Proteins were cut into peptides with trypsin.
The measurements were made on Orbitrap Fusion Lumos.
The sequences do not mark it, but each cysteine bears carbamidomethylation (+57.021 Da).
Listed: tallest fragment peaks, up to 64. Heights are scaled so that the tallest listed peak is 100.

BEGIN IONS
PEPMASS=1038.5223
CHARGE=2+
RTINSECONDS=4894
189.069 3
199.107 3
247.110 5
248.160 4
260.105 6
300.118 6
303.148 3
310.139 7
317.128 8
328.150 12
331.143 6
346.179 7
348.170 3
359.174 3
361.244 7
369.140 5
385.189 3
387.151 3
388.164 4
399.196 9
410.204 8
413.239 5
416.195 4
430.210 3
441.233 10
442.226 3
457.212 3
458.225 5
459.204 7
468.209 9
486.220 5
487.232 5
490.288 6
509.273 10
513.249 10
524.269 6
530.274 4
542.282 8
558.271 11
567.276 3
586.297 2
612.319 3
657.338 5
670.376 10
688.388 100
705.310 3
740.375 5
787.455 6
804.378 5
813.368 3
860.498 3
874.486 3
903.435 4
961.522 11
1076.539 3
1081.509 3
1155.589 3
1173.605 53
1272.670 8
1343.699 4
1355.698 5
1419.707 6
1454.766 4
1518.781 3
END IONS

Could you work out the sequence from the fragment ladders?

The precursor, m/z 1038.5223 with charge state 2+, has neutral mass 2075.030 Da.

y fragments, read from the C-terminus, starting with one water and one proton (19.018):
y2 248.160: +229.142 = possibly K + T (order not shown)
y3 361.244: +113.084 = L/I
y4 490.288: +129.044 = E
y6 688.388: +198.100 = possibly P + T (order not shown)
y7 787.455: +99.067 = V
y8 874.486: +87.031 = S
y9 961.522: +87.036 = S
y10 1076.539: +115.017 = D
y11 1173.605: +97.066 = P
y12 1272.670: +99.065 = V
y13 1419.707: +147.037 = M(+15.99)
y14 1518.781: +99.074 = V
From the final y ion to the full peptide (MH+): 557.26 = a stretch of undetermined residues

b series, N-terminal end first, starting from the mass of a proton (1.007):
b 331.143: +330.136 = a stretch of undetermined residues
b 459.204: +128.061 = Q
b 558.271: +99.067 = V
b 657.338: +99.067 = V
b 804.378: +147.040 = M(+15.99)
b 903.435: +99.057 = V

So far the sequence reads (330.136 Da)QVVM(ox)VPDSSV(198.100 Da)EL(229.142 Da), with masses in place of the unread parts. Leu and Ile weigh the same, so both are written L.

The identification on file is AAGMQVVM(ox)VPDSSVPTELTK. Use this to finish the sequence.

330.136 Da is AAGM, whose residues add up to 330.136.
198.100 Da is PT, whose residues add up to 198.100.
229.142 Da is TK, whose residues add up to 229.143.
Total: 2075.028 Da calculated, 2075.030 Da from the precursor.

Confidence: 99%
Matched peaks: 189.069: internal-GM, 199.107: internal-PT, 247.110: internal-VM(ox), 248.160: y2, 260.105: internal-MQ, 300.118: internal-PDS, 303.148: a4, 310.139: internal-PTE-H2O, 317.128: internal-GMQ, 328.150: internal-PTE, 331.143: b4, 346.179: internal-VVM(ox), 359.174: internal-MQV, 361.244: y3, 387.151: internal-PDSS, 388.164: internal-AGMQ, 416.195: internal-GMQV, 441.233: internal-PTEL, 459.204: b5, 486.220: internal-PDSSV, 490.288: y4, 530.274: a6, 542.282: internal-PTELT, 558.271: b6, 657.338: b7, 670.376: y6-H2O, 688.388: y6, 740.375: b8-CH4SO, 787.455: y7, 804.378: b8, 874.486: y8, 903.435: b9, 961.522: y9, 1076.539: y10, 1155.589: y11-H2O, 1173.605: y11, 1272.670: y12, 1355.698: y13-CH4SO, 1419.707: y13, 1454.766: y14-CH4SO, 1518.781: y14